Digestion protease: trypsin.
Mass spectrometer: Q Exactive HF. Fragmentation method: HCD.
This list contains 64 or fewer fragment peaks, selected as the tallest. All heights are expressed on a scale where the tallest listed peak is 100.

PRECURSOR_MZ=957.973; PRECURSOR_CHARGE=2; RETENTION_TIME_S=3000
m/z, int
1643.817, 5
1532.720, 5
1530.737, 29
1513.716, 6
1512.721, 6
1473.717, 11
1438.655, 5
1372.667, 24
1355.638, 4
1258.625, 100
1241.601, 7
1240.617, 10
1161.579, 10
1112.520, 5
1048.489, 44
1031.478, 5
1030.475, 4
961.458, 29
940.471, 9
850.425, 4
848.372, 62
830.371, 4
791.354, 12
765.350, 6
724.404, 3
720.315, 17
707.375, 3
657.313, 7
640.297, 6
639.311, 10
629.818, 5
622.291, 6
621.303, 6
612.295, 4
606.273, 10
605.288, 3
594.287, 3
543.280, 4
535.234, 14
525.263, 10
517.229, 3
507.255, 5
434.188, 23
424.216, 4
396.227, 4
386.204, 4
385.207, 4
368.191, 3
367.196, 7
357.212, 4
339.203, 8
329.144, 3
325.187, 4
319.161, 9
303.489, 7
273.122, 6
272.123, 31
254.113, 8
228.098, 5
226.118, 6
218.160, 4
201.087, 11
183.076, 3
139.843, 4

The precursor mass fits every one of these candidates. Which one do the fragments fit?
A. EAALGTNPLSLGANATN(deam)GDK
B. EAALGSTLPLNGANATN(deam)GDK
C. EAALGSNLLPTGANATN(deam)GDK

Which one? A, EAALGTNPLSLGANATN(deam)GDK.

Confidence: 0.99
Marked peaks:
| m/z | ion |
|---|---|
| 183.076 | b2-18 |
| 201.087 | b2 |
| 254.113 | b3-18 |
| 272.123 | b3 |
| 319.161 | y3 |
| 325.187 | int. NPL |
| 357.212 | a4 |
| 367.196 | b4-18 |
| 385.207 | b4 |
| 386.204 | int. LGTN |
| 424.216 | b5-18 |
| 434.188 | y4 |
| 517.229 | y5-18 |
| 525.263 | b6-18 |
| 535.234 | y5 |
| 543.280 | b6 |
| 606.273 | y6 |
| 621.303 | y13-17^2+ |
| 629.818 | y13^2+ |
| 639.311 | b7-18 |
| 640.297 | b7-17 |
| 657.313 | b7 |
| 720.315 | y7 |
| 791.354 | y8 |
| 830.371 | y9-18 |
| 848.372 | y9 |
| 850.425 | b9-17 |
| 961.458 | y10 |
| 1030.475 | y11-18 |
| 1031.478 | y11-18 iso1 |
| 1048.489 | y11 |
| 1161.579 | y12 |
| 1240.617 | y13-18 |
| 1241.601 | y13-17 |
| 1258.625 | y13 |
| 1355.638 | y14-17 |
| 1372.667 | y14 |
| 1473.717 | y15 |
| 1512.721 | y16-18 |
| 1513.716 | y16-17 |
| 1530.737 | y16 |
| 1643.817 | y17 |